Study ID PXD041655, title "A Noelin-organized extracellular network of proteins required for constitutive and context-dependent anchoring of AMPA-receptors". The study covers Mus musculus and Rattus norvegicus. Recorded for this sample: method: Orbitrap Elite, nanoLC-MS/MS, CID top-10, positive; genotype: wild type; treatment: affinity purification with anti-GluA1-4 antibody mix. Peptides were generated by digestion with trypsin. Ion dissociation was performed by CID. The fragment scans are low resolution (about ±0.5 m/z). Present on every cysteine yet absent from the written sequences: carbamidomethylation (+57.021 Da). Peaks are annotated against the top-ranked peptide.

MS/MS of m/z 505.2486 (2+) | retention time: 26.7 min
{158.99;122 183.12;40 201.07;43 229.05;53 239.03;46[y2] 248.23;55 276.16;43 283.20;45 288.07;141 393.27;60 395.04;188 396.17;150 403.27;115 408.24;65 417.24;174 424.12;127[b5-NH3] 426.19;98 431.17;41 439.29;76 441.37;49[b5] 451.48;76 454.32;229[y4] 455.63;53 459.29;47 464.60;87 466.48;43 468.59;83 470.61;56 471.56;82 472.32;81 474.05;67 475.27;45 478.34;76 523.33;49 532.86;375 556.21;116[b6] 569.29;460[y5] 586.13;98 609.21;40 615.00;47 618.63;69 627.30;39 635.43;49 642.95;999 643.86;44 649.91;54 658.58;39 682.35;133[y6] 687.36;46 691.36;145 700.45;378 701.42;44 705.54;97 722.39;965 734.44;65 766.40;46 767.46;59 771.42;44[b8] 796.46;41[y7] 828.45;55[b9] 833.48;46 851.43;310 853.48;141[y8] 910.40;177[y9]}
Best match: VGGNLDSKGY
Probability correct: 0.99
PTMs: none | Chemical formula: C43H68N12O16 | Monoisotopic mass: 1008.4876 Da | Error: -4.9 ppm | Explained intensity: 20% | Cleavages seen: 8 of 9 | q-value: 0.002 | Measured neutral mass: 1008.483 Da | Termini: one end was not made by the enzyme | Order taken from the database: S7-K8